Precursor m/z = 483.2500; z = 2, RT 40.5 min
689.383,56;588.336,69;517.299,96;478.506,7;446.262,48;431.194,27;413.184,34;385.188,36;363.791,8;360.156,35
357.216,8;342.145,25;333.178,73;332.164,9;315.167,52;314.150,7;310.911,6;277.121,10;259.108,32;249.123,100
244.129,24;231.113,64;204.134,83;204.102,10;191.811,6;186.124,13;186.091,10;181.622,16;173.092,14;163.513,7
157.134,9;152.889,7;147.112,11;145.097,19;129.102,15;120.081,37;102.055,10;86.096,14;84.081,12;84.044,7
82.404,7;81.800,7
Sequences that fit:
#1 EFTAAIEGK (99%)
Modifications: none
Mass error: -1.2 ppm
Bond coverage: 7 of 8
Observed mass: 964.485 Da
Ions assigned: immonium E-H2O at 84.044, immonium K-NH3 at 84.081, immonium L/I at 86.096, a1 at 102.055, immonium F at 120.081, y1-H2O at 129.102, internal-TA-CO at 145.097, y1 at 147.112, internal-TA at 173.092, y2-H2O at 186.124, y2 at 204.134, internal-TAA at 244.129, a2 at 249.123, b2-H2O at 259.108, b2 at 277.121, y3-H2O at 315.167, y3 at 333.178, internal-TAAI at 357.216, b3-H2O at 360.156, b4-H2O at 431.194, y4 at 446.262, y5 at 517.299, y6 at 588.336, y7 at 689.383

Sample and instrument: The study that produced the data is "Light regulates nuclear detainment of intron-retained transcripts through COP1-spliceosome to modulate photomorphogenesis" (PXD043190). Sample origin: Arabidopsis thaliana. Conditions of this sample: genotype: DCS1 overexpression (YFP tag); treatment: immunoprecipitation bait DCS1 (YFP tag). Proteins were digested with trypsin. Instrument = Orbitrap Fusion; fragmentation = HCD.